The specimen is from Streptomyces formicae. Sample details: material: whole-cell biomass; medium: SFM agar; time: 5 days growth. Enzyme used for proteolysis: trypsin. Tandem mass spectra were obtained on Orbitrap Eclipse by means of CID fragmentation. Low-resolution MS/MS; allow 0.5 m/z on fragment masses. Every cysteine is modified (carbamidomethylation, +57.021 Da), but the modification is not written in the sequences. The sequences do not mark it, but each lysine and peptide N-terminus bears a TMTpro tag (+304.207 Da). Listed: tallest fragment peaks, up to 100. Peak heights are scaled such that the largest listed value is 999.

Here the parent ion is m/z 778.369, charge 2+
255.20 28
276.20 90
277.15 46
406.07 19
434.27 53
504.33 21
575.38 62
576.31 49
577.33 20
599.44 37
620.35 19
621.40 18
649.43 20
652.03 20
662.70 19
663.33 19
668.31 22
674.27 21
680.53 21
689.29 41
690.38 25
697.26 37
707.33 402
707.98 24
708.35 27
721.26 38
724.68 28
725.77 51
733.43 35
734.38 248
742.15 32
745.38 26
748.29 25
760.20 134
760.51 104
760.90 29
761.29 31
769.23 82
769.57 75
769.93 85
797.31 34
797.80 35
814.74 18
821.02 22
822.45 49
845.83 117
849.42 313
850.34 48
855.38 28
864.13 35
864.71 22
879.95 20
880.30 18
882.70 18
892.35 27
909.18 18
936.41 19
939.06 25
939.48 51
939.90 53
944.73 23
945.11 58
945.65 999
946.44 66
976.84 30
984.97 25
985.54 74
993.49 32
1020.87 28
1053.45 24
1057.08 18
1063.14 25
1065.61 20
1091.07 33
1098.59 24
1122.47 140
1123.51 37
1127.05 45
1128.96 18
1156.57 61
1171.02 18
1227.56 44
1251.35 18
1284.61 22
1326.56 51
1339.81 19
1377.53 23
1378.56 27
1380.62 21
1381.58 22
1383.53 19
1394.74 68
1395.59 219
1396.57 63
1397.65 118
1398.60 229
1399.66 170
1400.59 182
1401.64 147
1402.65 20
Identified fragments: 707.33 = y7, 849.42 = b5, 734.38 = b4, 1122.47 = y11, 769.23 = parent-H2O++, 1156.57 = b8, 434.27 = b1, 822.45 = y8, 850.34 = b5 isotope, 1227.56 = b9, 689.29 = y7-H2O, 1123.51 = y11 isotope, 993.49 = b7, 255.20 = y2-NH3, 1284.61 = b10, 1381.58 = b11, 936.41 = b6
Candidates:
1) EGNEDSGYAGPR	0.99
PTMs: only the fixed ones; Molecular formula: C58[13C]7H99N17[15N]2O25; Theoretical neutral mass: 1554.7235 Da; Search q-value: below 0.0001; Neutral mass: 1554.723 Da